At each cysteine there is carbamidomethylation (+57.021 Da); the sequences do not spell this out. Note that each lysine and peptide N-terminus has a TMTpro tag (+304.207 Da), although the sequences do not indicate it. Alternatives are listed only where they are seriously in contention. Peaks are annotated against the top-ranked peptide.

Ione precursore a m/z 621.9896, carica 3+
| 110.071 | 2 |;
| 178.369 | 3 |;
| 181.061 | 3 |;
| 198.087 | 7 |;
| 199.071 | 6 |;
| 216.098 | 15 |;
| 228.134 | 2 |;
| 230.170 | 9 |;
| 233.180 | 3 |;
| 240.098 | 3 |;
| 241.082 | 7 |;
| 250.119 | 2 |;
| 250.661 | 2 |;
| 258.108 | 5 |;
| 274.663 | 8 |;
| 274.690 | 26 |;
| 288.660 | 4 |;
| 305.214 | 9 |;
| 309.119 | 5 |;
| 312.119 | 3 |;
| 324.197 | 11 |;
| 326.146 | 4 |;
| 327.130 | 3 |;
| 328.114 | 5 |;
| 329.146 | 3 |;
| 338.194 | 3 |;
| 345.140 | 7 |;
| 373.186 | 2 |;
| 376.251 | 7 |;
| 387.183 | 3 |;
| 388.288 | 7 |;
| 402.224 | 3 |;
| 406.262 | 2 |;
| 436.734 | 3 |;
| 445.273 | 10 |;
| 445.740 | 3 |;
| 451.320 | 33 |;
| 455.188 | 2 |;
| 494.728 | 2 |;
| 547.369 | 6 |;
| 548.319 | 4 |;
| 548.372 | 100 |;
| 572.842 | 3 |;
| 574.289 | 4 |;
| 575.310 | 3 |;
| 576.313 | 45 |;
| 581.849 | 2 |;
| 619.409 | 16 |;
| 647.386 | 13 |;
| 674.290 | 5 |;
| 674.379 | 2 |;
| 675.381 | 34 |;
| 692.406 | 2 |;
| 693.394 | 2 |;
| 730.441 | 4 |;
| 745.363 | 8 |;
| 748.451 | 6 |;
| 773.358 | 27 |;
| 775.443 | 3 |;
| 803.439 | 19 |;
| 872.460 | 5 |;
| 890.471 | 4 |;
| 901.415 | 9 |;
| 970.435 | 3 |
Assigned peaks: y1 at 451.320; y2 at 548.372; y2++ at 274.690; y3 at 619.409; y4 at 748.451; b1 at 376.251; b3 at 674.290; b4 at 773.358; b5 at 901.415; y4-H2O at 730.441; b2-H3PO4 at 445.273; b3-H3PO4 at 576.313; b4-H3PO4 at 675.381; b5-H3PO4 at 803.439; b6-H3PO4 at 890.471; b6-H2O at 970.435; a4 at 745.363; internal QS-H2O at 198.087; internal QS at 216.098; internal VQ at 228.134; internal QE-H2O at 240.098; internal QE at 258.108; internal SQE-H2O at 327.130; internal QEA at 329.146; internal SQE at 345.140; whole tag at 305.214
Peptide call: AS[Phospho]MVQSQEAPK
Confidence: 0.99
Molecular formula: C64[13C]14H133N16[15N]4O27PS; Monoisotopic mass: 1862.9458 Da; Precursor error: +0.6 ppm; Intensity explained: 73%; Bonds covered: 8 of 10; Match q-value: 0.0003; Measured neutral mass: 1862.947 Da; Order not shown by the fragments: S2-M3, S6-Q7

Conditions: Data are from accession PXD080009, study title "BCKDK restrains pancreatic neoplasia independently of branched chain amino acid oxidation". Species sampled: Mus musculus. The sample: material: pancreas tissue; extract: phosphopeptide enrichment (Fe-NTA). The digesting enzyme was trypsin. Setup: Orbitrap Fusion Lumos, HCD.